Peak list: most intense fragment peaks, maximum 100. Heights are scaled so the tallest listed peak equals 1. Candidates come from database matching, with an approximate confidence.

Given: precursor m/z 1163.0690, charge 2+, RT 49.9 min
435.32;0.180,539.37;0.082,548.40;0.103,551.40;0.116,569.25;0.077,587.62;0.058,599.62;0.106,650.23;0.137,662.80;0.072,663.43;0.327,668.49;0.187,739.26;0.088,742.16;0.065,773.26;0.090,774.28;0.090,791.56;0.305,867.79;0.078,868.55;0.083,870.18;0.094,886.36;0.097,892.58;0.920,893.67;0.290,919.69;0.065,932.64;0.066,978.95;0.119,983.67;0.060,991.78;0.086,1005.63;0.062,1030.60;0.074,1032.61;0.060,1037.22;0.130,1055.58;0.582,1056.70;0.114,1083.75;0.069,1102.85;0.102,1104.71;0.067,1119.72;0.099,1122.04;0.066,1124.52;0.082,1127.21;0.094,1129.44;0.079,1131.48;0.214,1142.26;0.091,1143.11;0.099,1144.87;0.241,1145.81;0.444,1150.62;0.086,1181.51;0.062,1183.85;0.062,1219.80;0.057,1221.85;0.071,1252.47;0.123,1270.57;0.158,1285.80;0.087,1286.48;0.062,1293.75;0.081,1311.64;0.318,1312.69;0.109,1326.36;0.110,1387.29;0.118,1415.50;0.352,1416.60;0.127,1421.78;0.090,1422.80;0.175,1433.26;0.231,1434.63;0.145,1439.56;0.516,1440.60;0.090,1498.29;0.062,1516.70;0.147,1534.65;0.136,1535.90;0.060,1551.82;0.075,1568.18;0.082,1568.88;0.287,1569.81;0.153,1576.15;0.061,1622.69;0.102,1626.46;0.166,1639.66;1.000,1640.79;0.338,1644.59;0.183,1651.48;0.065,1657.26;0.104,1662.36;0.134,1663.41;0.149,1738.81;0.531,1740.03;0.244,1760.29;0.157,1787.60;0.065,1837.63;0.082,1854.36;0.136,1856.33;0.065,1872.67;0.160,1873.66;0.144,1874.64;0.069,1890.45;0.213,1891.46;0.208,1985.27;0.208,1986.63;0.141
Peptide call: ESLASVVAEQQQYTQDIIM(ox)R (prob. 99%)
Chemical formula: C98H161N27O36S | Monoisotopic mass: 2324.1318 Da | Error: -3.6 ppm | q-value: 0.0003 | Taxon: Trypanosoma brucei | Observed mass: 2324.123 Da | Residues whose order the peaks leave open: E1-S5, I18-R20
Peaks accounted for: 435.32 y3, 548.40 y4, 569.25 b6-H2O, 663.43 y5, 668.49 b7-H2O, 739.26 b8-H2O, 791.56 y6, 868.55 b9-H2O, 870.18 y14(2+), 886.36 b9, 892.58 y7, 893.67 y7 13C, 919.69 y15(2+), 1055.58 y8, 1056.70 y8 13C, 1124.52 b11-H2O, 1183.85 y9, 1270.57 b12, 1293.75 y10-H2O, 1311.64 y10, 1312.69 y10 13C, 1421.78 y11-H2O, 1422.80 y11-NH3, 1439.56 y11, 1440.60 y11 13C, 1516.70 b14-H2O, 1534.65 b14, 1551.82 y12-NH3, 1568.88 y12, 1569.81 y12 13C, 1622.69 y13-NH3, 1639.66 y13, 1640.79 y13 13C, 1738.81 y14

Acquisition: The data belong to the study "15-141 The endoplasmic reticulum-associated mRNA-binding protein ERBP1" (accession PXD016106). Source organism: Trypanosoma brucei. Recorded for this sample: material: bloodstream-form cells, affinity-purified protein complexes; extract: tandem affinity purification eluate. Proteins were digested with trypsin. Instrument: LTQ Orbitrap; fragmentation: CID. MS2 resolution: low (0.5 m/z tolerance).